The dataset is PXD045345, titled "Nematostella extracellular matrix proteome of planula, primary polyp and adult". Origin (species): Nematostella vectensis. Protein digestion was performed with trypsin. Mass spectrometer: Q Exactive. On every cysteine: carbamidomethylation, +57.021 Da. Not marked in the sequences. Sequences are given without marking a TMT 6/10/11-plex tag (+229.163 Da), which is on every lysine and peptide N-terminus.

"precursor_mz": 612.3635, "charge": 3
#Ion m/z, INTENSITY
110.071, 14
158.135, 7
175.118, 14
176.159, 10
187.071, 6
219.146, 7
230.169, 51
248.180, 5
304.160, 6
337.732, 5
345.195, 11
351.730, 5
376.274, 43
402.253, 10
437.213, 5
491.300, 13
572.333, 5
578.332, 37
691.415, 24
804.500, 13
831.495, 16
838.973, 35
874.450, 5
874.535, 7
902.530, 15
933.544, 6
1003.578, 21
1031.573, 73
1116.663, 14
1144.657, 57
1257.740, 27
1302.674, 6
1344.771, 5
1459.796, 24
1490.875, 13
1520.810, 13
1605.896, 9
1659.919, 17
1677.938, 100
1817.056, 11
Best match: DKEAELLSDK (almost certain)
Modified residues: only the fixed ones; Formula: C72[13C]12H142N15[15N]3O26; Calculated monoisotopic mass: 1834.0656 Da; Mass error: +1.7 ppm; Explained intensity: 62%; Bonds covered: 9 of 9; Protein's organism: Nematostella vectensis; Precursor neutral mass: 1834.069 Da; Residues the ladder does not order: none
Peak labels: intact tag = 230.17, b(1) = 345.20, b(2)^2 = 351.73, y(1) = 376.27, y(2) = 491.30, y(3) = 578.33, y(4) = 691.42, y(5) = 804.50, b(3) = 831.50, a(4) = 874.54, b(4) = 902.53, y(6) = 933.54, a(5) = 1003.58, b(5) = 1031.57, a(6) = 1116.66, b(6) = 1144.66, b(7) = 1257.74, b(8) = 1344.77, b(9) = 1459.80, y(9) = 1490.88